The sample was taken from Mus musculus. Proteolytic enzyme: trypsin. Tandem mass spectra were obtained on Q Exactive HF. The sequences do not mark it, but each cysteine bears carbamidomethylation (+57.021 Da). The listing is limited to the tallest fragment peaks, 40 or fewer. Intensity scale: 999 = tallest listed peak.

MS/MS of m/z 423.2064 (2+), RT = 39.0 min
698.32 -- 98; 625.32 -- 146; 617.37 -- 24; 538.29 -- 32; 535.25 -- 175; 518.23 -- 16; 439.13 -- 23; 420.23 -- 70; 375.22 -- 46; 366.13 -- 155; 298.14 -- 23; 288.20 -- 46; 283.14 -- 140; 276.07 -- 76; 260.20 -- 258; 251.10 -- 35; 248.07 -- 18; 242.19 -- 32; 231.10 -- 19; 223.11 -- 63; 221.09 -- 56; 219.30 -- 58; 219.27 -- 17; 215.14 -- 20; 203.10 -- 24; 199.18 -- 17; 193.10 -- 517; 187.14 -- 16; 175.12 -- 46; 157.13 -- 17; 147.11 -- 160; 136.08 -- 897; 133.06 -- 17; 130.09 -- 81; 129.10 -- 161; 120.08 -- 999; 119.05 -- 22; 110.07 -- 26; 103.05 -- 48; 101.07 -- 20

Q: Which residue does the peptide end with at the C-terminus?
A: K (lysine).

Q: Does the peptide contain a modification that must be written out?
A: No modification to report.

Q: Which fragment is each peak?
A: 147.11 y1 | 260.20 y2 | 375.22 y3 | 538.29 y4 | 625.32 y5 | 221.09 b2 | 129.10 y1-H2O | 130.09 y1-NH3 | 242.19 y2-H2O | 193.10 a2 | 223.11 internal-YS-CO | 251.10 internal-YS | 366.13 internal-SYD | 136.08 Y immonium

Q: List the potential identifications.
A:
* GYSYDLK (confident, 99%)

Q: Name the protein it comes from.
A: Proteasome subunit beta type-5 (Psmb5, O55234), residues 201 to 207.

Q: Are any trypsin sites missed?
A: There are none.